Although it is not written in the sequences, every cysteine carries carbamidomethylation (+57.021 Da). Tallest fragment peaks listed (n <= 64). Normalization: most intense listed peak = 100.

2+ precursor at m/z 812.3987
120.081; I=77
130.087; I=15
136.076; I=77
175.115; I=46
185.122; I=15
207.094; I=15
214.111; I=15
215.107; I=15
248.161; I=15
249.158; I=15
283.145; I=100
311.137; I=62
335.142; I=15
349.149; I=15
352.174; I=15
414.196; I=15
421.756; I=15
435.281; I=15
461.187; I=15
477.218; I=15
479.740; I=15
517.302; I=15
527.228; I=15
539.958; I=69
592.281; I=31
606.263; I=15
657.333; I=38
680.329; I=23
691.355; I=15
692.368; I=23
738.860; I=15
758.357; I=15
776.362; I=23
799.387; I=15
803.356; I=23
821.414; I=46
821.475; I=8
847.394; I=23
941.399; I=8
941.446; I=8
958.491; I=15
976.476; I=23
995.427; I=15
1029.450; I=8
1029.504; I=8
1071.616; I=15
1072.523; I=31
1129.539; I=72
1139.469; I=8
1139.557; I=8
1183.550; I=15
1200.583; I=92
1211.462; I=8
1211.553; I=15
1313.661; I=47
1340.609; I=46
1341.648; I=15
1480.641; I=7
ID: FYLAGNHEQEFLR - confident
Modified residues: none
Molecular formula: C75H106N20O21
Mass error: -0.8 ppm
Bonds covered: 8 of 12
Organism: Cicer arietinum
Neutral mass: 1622.783 Da
Order not fixed by the main ion series: Q9-R13
Peak labels:
y5 692.368
y6 821.414
y7 958.491
y7++ 479.740
y8 1072.523
y9 1129.539
y10 1200.583
y11 1313.661
y11++ 657.333
y12++ 738.860
b2 311.137
y7-NH3 941.446
y10-NH3 1183.550
y10-NH3++ 592.281
a2 283.145
Imm-F 120.081
Imm-Y 136.076

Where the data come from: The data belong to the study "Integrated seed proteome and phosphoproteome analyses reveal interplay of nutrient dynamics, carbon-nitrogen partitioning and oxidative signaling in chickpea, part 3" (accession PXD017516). The origin of the sample is Cicer arietinum. The sample: material: seed; extract: TiO2 phosphopeptide enrichment. The proteins were cleaved with trypsin. Recorded on TripleTOF 6600.